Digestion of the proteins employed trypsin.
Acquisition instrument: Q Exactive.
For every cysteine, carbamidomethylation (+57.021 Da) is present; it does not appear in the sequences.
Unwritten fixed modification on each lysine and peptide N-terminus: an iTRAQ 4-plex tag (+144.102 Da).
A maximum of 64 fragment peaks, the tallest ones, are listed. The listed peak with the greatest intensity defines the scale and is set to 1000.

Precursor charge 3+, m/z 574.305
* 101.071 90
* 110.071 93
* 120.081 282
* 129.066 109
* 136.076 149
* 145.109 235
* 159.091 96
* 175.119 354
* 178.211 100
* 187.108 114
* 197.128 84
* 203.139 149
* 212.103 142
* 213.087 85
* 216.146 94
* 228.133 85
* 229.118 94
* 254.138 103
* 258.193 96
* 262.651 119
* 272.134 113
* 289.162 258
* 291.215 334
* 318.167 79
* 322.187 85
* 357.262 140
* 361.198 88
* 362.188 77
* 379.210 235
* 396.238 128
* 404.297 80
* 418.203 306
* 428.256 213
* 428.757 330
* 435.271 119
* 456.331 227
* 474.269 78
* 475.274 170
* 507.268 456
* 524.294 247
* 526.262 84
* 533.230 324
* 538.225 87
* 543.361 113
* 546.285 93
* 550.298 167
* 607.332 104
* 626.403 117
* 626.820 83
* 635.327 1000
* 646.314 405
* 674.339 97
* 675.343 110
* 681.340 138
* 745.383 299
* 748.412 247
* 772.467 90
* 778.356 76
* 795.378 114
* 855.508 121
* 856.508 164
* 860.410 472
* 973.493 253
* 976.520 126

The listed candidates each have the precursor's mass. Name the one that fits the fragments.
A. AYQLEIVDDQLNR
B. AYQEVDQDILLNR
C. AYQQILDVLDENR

The answer is AYQQILDVLDENR, option C.

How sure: 99%
Explained peaks: y1+ 175.119, y2+ 289.162, y3+ 418.203, y4+ 533.230, y5+ 646.314, y6+ 745.383, y7+ 860.410, y8+ 973.493, b1+ 216.146, b2+ 379.210, b3+ 507.268, b4+ 635.327, b5+ 748.412, b7+ 976.520, y2-NH3+ 272.134, b2-H2O+ 361.198, a4+ 607.332, internal LD 229.118, imm Q 101.071, imm Y 136.076, cleaved tag 145.109